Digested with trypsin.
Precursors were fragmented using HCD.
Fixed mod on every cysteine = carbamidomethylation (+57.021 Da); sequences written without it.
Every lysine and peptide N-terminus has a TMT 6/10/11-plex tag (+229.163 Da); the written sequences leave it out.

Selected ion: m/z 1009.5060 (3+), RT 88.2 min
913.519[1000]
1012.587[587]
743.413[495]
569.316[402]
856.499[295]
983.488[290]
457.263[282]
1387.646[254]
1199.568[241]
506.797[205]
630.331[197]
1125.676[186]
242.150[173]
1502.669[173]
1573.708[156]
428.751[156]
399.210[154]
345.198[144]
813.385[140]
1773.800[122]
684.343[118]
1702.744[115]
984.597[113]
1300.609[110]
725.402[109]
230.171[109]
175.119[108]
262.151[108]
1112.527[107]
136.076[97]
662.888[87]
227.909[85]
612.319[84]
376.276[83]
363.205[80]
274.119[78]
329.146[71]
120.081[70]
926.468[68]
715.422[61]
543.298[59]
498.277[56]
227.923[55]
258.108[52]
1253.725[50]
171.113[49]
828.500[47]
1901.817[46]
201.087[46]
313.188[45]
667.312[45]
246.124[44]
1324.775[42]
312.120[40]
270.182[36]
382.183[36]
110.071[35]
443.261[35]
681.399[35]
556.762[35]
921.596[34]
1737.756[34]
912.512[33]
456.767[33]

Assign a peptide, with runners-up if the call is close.
DPTSLLGVLQAEADSTSEGLEDAVHSR [confident]

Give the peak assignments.
mz,ion
110.071,imm H
171.113,int. LG
175.119,y1
201.087,int. AE
230.171,tag ion
242.150,int. LQ
262.151,y2
270.182,int. LGV
313.188,int. LQA
329.146,int. QAE
345.198,b1
382.183,y3-NH3
399.210,y3
498.277,y4
543.298,b3
569.316,y5
612.319,b4-H2O
630.331,b4
667.312,y6-NH3
684.343,y6
715.422,a5
725.402,b5-H2O
743.413,b5
813.385,y7
828.500,a6
856.499,b6
913.519,b7
926.468,y8
983.488,y9
984.597,a8
1012.587,b8
1112.527,y10
1125.676,b9
1199.568,y11
1253.725,b10
1300.609,y12
1324.775,b11
1387.646,y13
1502.669,y14
1573.708,y15
1702.744,y16
1773.800,y17

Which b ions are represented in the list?
b1, b3, b4, b5, b6, b7, b8, b9, b10 and b11.